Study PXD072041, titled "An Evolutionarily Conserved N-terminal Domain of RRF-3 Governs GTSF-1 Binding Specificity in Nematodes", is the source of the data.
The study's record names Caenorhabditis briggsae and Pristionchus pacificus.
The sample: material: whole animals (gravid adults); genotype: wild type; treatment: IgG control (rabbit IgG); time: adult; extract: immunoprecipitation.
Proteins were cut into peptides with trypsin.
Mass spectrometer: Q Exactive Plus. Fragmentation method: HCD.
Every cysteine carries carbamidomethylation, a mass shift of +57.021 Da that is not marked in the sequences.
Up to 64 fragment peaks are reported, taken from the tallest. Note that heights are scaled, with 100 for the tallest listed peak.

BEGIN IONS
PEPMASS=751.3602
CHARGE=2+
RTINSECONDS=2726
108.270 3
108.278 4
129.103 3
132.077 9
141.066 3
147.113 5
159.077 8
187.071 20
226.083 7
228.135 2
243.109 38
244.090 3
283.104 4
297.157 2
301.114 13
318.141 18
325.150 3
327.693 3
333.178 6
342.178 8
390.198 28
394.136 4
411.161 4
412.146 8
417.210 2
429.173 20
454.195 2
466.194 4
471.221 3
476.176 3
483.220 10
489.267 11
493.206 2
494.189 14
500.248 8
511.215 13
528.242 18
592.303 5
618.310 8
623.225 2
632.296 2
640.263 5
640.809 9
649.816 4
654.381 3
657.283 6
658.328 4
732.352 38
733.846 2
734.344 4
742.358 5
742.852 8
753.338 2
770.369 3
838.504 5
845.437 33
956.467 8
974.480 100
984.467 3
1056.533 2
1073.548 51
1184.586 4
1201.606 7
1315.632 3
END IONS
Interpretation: GENQVEINEVGGEK (very strong, 99%)
Precursor mass error: +0.2 ppm
Cleavages seen: 11 of 13
Precursor neutral mass: 1500.706 Da
Order not shown by the fragments: G1-E2, G12-E13
Identified fragments: 974.480: y9 | 1073.548: y10 | 732.352: y7 | 243.109: internal-NQ | 845.437: y8 | 390.198: y4 | 429.173: b4 | 187.071: b2 | 528.242: b5 | 511.215: b5-NH3 | 301.114: b3 | 489.267: y5 | 159.077: a2 | 956.467: y9-H2O | 342.178: internal-NQV | 618.310: y6 | 500.248: a5 | 412.146: b4-NH3 | 742.852: p-NH3++ | 1201.606: y11 | 333.178: y3 | 657.283: b6 | 592.303: y11-H2O++ | 147.113: y1 | 640.263: b6-NH3 | 742.358: p-H2O++ | 283.104: b3-H2O | 411.161: b4-H2O | 658.328: y12++ | 649.816: y12-NH3++ | 1184.586: y11-NH3 | 129.103: y1-H2O | 471.221: internal-ENQV | 770.369: b7 | 228.135: internal-QV | 753.338: b7-NH3